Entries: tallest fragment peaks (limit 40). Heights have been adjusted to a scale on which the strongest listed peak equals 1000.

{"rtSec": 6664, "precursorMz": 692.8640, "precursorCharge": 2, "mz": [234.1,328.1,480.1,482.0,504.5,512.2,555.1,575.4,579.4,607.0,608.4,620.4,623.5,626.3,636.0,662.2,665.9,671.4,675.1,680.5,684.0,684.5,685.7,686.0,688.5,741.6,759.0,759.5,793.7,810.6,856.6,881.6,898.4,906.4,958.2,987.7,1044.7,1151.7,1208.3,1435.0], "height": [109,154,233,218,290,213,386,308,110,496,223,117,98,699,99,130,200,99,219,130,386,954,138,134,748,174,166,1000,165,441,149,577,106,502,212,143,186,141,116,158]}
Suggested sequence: AGVLYALANDYSK [confident, 99%]
Modifications: none | Formula: C63H97N15O20 | Theoretical neutral mass: 1383.7034 Da | Cleavages seen: 8 of 12 | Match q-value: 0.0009 | Protein match: Amino acid ABC transporter, substrate binding protein (dnl_43310, A0A975GHW3) | Species: Desulfonema limicola | Precursor neutral mass: 1383.713 Da
Annotated peaks:
234.1 → y2
504.5 → b5
512.2 → y4
575.4 → b6
579.4 → y10++
608.4 → y5-H2O
626.3 → y5
680.5 → y6-NH3
684.0 → parent-H2O++
688.5 → b7
741.6 → b8-H2O
759.5 → b8
810.6 → y7
856.6 → b9-NH3
881.6 → y8
1044.7 → y9
1151.7 → b11

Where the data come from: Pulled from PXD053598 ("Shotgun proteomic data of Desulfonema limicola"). Sample: Desulfonema limicola str. Jadebusen. The sample: strain: Jadebusen; material: cells; extract: whole-cell urea/thiourea lysate, tryptic in-solution digest (shotgun). The protein sample was treated with trypsin for digestion. The instrument was Bruker Daltonics amaZon series. Low-resolution MS/MS; allow 0.5 m/z on fragment masses.